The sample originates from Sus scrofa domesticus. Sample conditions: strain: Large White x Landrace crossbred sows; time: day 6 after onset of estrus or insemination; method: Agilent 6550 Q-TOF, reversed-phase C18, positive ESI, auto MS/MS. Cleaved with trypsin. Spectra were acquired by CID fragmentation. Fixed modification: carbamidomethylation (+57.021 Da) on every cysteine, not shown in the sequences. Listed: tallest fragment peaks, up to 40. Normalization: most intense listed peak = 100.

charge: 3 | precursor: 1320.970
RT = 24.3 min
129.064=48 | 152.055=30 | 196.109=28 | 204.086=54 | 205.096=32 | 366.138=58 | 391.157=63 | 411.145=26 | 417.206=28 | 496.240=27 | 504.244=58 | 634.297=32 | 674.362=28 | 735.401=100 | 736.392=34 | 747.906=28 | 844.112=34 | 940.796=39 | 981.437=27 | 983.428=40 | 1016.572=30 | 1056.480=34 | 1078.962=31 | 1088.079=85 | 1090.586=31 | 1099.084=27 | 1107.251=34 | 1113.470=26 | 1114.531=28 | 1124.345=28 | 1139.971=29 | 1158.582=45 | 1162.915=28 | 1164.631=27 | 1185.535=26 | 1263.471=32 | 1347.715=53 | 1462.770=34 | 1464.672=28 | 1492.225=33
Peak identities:
735.401 → y(7)
1016.572 → y(10)
1347.715 → y(13)
674.362 → y(13)^2
1462.770 → y(14)
983.428 → b(16)-NH3^2
1464.672 → b(25)-NH3^2
391.157 → internal FQD
504.244 → internal LFQD
Assignment: YLNQDYAELRDQCLEAGALFQDPSFPALPSSLGFK - weak
Observed mass: 3959.888 Da